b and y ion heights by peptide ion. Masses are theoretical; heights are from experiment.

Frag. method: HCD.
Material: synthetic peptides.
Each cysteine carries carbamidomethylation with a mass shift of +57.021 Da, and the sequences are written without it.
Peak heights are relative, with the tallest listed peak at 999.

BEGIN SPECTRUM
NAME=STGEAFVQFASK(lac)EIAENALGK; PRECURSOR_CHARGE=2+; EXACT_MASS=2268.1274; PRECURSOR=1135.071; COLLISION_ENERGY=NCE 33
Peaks
147.113 = 504 y1
189.087 = 69 b2
375.151 = 397 b4
446.188 = 999 b5
593.257 = 396 b6
692.325 = 173 b7
967.452 = 118 b9
END SPECTRUM

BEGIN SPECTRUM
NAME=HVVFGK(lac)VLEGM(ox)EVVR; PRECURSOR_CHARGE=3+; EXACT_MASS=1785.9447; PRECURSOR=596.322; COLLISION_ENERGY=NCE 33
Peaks
175.119 = 235 y1
237.135 = 369 b2
274.187 = 152 y2
336.203 = 279 b3
353.681 = 7 y6++
370.708 = 227 b6++
373.256 = 111 y3
418.203 = 10 y7++
420.242 = 21 b7++
474.745 = 26 y8++
476.784 = 9 b8++
483.271 = 126 b4
502.298 = 150 y4
540.293 = 331 b5
541.306 = 43 b9++
649.334 = 67 y5
706.355 = 622 y6
740.409 = 999 b6
835.398 = 626 y7
839.477 = 601 b7
948.482 = 426 y8
952.561 = 72 b8
1047.550 = 99 y9
1081.604 = 18 b9
1138.625 = 10 b10
1414.703 = 8 b12
END SPECTRUM

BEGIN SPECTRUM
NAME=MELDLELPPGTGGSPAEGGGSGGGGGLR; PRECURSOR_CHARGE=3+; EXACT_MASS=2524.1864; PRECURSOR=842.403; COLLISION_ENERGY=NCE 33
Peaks
175.119 = 475 y1
261.090 = 285 b2
288.203 = 184 y2
374.174 = 88 b3
489.201 = 157 b4
516.289 = 106 y6
564.773 = 123 y14++
573.310 = 220 y7
717.364 = 116 y9
731.328 = 216 b6
774.385 = 171 y10
792.872 = 336 y20++
831.407 = 767 y11
841.398 = 999 y21++
960.449 = 249 y12
962.461 = 99 y23++
1128.539 = 441 y14
1397.662 = 170 b14
END SPECTRUM

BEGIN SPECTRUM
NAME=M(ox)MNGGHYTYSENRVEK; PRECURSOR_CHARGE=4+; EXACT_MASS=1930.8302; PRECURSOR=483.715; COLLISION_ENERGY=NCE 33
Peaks
147.113 = 999 y1
276.155 = 164 y2
279.083 = 205 b2
322.618 = 143 b6++
323.188 = 292 y5++
342.173 = 236 y8+++
431.225 = 336 y7++
475.897 = 90 y11+++
512.757 = 291 y8++
513.911 = 179 y13+++
563.280 = 261 y9++
644.228 = 97 b6
644.242 = 97 b11++
644.812 = 301 y10++
645.368 = 472 y5
713.341 = 96 y11++
741.852 = 104 y12++
770.363 = 291 y13++
774.410 = 292 y6
827.384 = 172 y14++
861.442 = 929 y7
1024.506 = 417 y8
1125.553 = 287 y9
1288.617 = 190 y10
END SPECTRUM